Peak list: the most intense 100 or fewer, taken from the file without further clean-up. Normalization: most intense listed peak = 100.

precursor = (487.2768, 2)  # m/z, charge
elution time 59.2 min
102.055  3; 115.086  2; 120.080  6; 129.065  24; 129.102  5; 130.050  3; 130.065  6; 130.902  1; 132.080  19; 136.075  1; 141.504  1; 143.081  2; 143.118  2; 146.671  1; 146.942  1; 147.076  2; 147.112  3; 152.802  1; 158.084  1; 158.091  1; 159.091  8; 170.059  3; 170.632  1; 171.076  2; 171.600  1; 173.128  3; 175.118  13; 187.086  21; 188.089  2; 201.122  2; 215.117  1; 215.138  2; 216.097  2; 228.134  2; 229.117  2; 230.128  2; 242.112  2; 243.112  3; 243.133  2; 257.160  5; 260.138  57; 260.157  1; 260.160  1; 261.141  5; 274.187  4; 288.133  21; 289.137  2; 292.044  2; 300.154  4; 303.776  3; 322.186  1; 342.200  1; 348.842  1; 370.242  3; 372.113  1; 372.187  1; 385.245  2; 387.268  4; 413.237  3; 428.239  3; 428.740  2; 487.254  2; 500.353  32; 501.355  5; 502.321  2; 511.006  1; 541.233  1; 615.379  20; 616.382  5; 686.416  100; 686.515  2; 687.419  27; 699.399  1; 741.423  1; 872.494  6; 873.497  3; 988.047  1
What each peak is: 175.118 y1; 274.187 y2; 387.268 y3; 500.353 y4; 615.379 y5; 686.416 y6; 872.494 y7; 288.133 b2; 158.091 y1-NH3; 257.160 y2-NH3; 370.242 y3-NH3; 428.239 y7-NH3^2; 260.138 a2; 201.122 internal DL-CO; 229.117 internal DL; 300.154 internal ADL; 342.200 internal DLL; 413.237 internal ADLL; 159.091 Imm-W; 261.141 a2 iso1; 289.137 b2 iso1; 428.740 y7-NH3^2 iso1; 501.355 y4 iso1; 616.382 y5 iso1; 687.419 y6 iso1; 873.497 y7 iso1
Best hit: TWADLLVR
Chance of being right: 99%
Calculated mass: 972.5393 Da; Precursor mass error: -0.2 ppm; Matched intensity: 68%; Bond coverage: 7 of 7; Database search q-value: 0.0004; Neutral mass: 972.539 Da; Residues the ladder does not order: none

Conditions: Source organism: Actinia fragacea. The protease here was trypsin. Fragmentation was carried out by HCD, with Q Exactive HF as the instrument.